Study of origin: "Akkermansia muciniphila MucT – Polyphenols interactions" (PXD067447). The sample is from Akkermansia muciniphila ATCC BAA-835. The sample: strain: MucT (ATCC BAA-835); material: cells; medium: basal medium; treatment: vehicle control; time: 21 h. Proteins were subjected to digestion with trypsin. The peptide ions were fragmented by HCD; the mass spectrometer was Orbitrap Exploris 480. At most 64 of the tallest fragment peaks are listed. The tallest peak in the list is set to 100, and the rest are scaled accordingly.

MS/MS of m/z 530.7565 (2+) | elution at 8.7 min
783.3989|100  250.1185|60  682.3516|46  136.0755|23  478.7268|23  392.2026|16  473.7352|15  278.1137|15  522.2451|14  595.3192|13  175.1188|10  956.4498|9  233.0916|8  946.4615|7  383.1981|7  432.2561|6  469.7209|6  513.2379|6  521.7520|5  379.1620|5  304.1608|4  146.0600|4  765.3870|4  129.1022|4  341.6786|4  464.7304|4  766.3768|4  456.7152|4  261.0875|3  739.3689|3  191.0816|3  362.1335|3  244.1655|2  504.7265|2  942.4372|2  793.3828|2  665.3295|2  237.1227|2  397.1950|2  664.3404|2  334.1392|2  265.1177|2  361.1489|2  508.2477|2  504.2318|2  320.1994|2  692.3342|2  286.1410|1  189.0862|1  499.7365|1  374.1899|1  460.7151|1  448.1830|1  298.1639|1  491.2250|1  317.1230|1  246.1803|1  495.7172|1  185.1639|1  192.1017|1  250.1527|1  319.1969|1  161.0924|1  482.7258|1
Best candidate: NYTSYKER
Probability correct: 0.99
Modifications: none | Elemental formula: C46H69N13O16 | Calculated monoisotopic mass: 1059.4985 Da | Mass error: -0.1 ppm | Share of listed intensity explained: 79% | Organism: Akkermansia muciniphila | Order not fixed by the main ion series: none
Peak identities:
175.1188  y1
304.1608  y2
432.2561  y3
595.3192  y4
298.1639  y4++
682.3516  y5
341.6786  y5++
783.3989  y6
392.2026  y6++
946.4615  y7
473.7352  y7++
278.1137  b2
379.1620  b3
664.3404  y5-H2O
665.3295  y5-NH3
765.3870  y6-H2O
766.3768  y6-NH3
383.1981  y6-H2O++
464.7304  y7-H2O++
261.0875  b2-NH3
361.1489  b3-H2O
362.1335  b3-NH3
448.1830  b4-H2O
250.1185  a2
521.7520  parent-H2O++
522.2451  parent-NH3++
161.0924  int. TS-CO
189.0862  int. TS
237.1227  int. YT-CO
265.1177  int. YT
136.0755  imm(Y)